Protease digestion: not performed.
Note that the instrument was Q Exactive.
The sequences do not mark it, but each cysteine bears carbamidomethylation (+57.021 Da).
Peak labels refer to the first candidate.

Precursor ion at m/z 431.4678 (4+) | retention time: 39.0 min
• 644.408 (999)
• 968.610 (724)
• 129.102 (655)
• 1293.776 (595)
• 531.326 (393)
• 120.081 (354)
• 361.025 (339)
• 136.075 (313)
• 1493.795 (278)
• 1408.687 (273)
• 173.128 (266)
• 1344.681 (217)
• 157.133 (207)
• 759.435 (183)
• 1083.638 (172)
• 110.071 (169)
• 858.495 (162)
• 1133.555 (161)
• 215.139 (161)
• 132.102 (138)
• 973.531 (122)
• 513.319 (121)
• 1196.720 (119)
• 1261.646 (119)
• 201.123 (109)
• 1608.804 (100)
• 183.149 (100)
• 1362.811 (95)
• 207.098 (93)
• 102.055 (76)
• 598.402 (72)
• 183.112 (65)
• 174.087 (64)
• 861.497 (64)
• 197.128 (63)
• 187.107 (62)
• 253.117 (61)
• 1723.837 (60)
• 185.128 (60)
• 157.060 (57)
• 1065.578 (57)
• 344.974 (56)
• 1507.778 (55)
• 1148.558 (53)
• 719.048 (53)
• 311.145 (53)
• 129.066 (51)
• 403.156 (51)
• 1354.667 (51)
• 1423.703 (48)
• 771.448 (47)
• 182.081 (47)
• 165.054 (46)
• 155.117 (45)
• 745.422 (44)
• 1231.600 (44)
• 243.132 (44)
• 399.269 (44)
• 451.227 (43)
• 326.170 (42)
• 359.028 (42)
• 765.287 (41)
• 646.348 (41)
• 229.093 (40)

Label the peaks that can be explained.
- 132.102: y1 +L
- 531.326: y4 +RKD
- 644.408: y5 +I
- 759.435: y6 +D
- 858.495: y7 +V
- 973.531: y8 +D
- 1133.555: y9 +C
- 1261.646: y10 +K
- 1408.687: y11 +M(ox)
- 1608.804: y13 +SI
- 513.319: y4-18
- 174.087: a2

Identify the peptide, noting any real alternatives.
{"NSIM(ox)KCDVDIRKDL": "99%"}

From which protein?
Actin, cytoplasmic 2 (Actg1, P63260), residues 280 to 293 (other genes whose proteins hold it: 2).

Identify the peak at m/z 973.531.
That peak, m/z 973.531, is y8: the last 8 residues (DVDIRKDL), charge 1+.

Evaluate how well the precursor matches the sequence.
Computed m/z 431.4683, giving -1.1 ppm error.

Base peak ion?
The peak at m/z 644.408 is y5: the last 5 residues (IRKDL), charge 1+.